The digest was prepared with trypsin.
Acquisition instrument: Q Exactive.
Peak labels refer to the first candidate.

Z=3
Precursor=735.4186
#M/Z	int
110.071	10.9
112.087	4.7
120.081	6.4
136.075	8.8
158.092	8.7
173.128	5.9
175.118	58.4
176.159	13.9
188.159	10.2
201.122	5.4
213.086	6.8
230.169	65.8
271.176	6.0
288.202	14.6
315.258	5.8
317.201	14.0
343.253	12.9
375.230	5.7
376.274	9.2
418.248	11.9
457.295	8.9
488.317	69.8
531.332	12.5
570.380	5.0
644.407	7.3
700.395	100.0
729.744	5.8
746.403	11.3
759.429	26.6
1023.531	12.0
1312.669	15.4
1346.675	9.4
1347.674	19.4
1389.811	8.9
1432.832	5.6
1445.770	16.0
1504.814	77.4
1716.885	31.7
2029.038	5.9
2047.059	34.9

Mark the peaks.
112.09 (imm R-NH3), 158.09 (y1-NH3), 173.13 (int. IS-CO), 175.12 (y1), 201.12 (int. IS), 213.09 (int. DP), 230.17 (whole tag), 271.18 (y2-NH3), 288.20 (y2), 317.20 (b1), 375.23 (y3), 418.25 (b2), 488.32 (y4), 531.33 (b3), 700.40 (y6), 729.74 (parent-NH3^3), 746.40 (int. DC[+57.0215]LK[+229.1629]), 1389.81 (b8)

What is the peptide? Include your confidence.
1. [+229.1629]-STILDC[+57.0215]LK[+229.1629]DPDISIR 0.99

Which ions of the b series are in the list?
b1, b2, b3 and b8.

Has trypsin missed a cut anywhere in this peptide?
1 altogether: after K8.

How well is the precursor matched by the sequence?
+2.3 ppm, based on a calculated m/z of 735.4169.